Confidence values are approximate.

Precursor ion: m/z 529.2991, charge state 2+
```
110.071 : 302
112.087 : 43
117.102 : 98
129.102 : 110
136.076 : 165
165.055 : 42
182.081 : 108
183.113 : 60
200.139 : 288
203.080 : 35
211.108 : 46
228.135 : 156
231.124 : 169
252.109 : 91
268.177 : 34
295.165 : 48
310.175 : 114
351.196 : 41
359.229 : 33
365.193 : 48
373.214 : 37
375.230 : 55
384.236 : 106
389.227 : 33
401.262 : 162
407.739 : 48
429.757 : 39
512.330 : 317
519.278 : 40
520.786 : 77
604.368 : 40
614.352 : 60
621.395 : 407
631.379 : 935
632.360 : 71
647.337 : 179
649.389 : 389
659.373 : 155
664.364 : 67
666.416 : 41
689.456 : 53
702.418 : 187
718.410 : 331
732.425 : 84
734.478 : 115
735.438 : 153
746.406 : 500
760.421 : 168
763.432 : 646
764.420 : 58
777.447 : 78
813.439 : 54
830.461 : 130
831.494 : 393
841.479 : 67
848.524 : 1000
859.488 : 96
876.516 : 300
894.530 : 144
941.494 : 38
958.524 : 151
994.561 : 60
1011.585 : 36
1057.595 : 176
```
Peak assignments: 110.071: imm. H; 112.087: imm. R-NH3; 136.076: imm. Y; 182.081: y1; 200.139: a2; 211.108: b2-NH3; 228.135: b2; 252.109: int(HN); 295.165: y2; 365.193: int(HNL); 373.214: b6-H2O++; 384.236: b3; 429.757: b7-H2O++; 512.330: b4; 520.786: precursor-NH3++; 621.395: a5; 631.379: b5-H2O; 632.360: b5-NH3; 649.389: b5; 735.438: a6; 746.406: b6-NH3; 763.432: b6; 813.439: y6-NH3; 830.461: y6; 848.524: a7; 859.488: b7-NH3; 876.516: b7; 941.494: y7-NH3; 958.524: y7; 1057.595: precursor
ID: VQRKHNLY - near certain, 99%
Modified residues: none
Formula: C47H76N16O12
Monoisotopic mass: 1056.5829 Da
Mass error: +0.7 ppm
Share of listed intensity explained: 67%
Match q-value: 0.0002
From protein: Protein Niban 2 (NIBAN2, Q96TA1)
Residues: 558-565
Species: Homo sapiens
Observed mass: 1056.584 Da
Order taken from the database: none

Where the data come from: Sample organism: Homo sapiens. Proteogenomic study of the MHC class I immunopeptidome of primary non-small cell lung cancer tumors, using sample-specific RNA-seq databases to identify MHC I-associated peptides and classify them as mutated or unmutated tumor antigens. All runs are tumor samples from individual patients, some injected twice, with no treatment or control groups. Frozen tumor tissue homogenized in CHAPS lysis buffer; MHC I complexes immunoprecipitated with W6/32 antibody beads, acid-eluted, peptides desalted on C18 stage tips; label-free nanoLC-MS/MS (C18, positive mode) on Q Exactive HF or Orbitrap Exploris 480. Experimental condition: material: lung tumor tissue; clinical group: non-small cell lung carcinoma; extract: MHC class I immunoprecipitation (W6/32), eluted peptides. There was no protease digestion in this experiment.